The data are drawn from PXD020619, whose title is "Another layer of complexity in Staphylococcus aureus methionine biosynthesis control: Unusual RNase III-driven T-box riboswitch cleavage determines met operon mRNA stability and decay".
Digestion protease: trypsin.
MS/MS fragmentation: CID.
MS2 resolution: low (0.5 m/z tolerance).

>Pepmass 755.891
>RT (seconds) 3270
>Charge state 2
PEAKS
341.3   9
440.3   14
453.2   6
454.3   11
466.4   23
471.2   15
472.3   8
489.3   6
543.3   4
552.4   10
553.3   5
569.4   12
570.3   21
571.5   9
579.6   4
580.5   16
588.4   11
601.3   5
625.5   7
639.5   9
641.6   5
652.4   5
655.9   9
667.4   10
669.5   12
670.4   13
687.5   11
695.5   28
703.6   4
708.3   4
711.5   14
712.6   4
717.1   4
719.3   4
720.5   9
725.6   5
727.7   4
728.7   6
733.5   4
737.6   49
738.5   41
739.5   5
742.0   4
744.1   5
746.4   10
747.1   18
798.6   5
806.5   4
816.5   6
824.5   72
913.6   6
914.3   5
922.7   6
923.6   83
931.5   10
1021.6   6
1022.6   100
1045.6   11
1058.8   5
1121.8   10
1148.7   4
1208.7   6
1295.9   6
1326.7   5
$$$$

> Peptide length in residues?
It contains 14 residues.

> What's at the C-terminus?
R, that is, arginine.

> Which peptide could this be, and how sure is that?
  TNSSVVVEDNPAIR(+10): 99%

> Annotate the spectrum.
[(466.4, "y4+"), (471.2, "b5-H2O+"), (489.3, "b5+"), (552.4, "y10-H2O++"), (570.3, "b6-H2O+"), (580.5, "y5+"), (588.4, "b6+"), (639.5, "y12-H2O++"), (669.5, "b7-H2O+"), (670.4, "b7-NH3+"), (687.5, "b7+"), (695.5, "y6+"), (747.1, "parent-H2O++"), (798.6, "b8-H2O+"), (806.5, "y7-H2O+"), (816.5, "b8+"), (824.5, "y7+"), (913.6, "b9-H2O+"), (923.6, "y8+"), (931.5, "b9+"), (1022.6, "y9+"), (1045.6, "b10+"), (1121.8, "y10+"), (1208.7, "y11+"), (1295.9, "y12+"), (1326.7, "b13+")]

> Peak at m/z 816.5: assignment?
The ion observed at m/z 816.5 is b8+. It represents the first 8 residues (TNSSVVVE), charge 1+.

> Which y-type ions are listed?
y4, y5, y6, y7, y8, y9, y10, y11 and y12.